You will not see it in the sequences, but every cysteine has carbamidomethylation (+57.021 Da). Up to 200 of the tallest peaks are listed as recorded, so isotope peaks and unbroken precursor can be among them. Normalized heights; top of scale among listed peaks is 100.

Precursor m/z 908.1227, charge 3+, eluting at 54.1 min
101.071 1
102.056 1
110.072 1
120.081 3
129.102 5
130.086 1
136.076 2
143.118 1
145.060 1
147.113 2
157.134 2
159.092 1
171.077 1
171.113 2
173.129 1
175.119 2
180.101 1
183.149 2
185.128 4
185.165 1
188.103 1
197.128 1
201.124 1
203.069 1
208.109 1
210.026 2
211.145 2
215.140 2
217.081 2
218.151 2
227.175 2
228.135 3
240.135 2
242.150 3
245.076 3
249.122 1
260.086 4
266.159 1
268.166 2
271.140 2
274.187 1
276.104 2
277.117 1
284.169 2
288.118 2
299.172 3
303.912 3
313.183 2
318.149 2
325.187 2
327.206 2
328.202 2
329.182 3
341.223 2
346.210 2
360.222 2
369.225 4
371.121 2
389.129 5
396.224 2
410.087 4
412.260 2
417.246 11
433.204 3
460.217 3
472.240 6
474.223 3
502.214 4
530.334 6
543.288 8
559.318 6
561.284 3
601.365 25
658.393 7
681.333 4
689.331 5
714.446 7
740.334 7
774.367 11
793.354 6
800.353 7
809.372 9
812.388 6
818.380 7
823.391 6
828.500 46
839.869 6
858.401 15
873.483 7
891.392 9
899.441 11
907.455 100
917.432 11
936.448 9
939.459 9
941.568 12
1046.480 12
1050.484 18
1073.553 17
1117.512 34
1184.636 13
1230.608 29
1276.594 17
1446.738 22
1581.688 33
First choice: SGDELTLM(+15.99)ADKVFDNEINIAIAQAK (confidence 99%)
Mods: oxidation on M8 | Mass error: -2.5 ppm | Order not fixed by the main ion series: S1-G2, T6-V12, F13-E16
Matched peaks: {"101.071": "Imm-Q", "102.056": "Imm-E", "120.081": "Imm-F", "129.102": "y_1-H2O", "130.086": "y_1-NH3", "145.060": "b_2", "147.113": "y_1", "201.124": "y_2-NH3", "218.151": "y_2", "260.086": "b_3", "271.140": "AQA internal", "299.172": "NIA internal", "313.183": "IAQ internal", "329.182": "y_3-NH3", "346.210": "y_3", "371.121": "b_4-H2O", "389.129": "b_4", "417.246": "y_4", "502.214": "b_5", "530.334": "y_5", "601.365": "y_6", "714.446": "y_7", "818.380": "b_15-NH3^2", "828.500": "y_8", "891.392": "b_16^2", "941.568": "y_9", "1276.594": "b_12", "1446.738": "y_13"}

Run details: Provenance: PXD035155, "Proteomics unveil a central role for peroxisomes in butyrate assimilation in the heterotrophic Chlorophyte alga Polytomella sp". The material is from Polytomella sp. SAG 198.80. Experimental condition: strain: SAG 198.80; material: cells; medium: HAP medium with acetate (1 gC/L); time: exponential growth phase. For digestion, trypsin was used. The instrument was Q Exactive HF.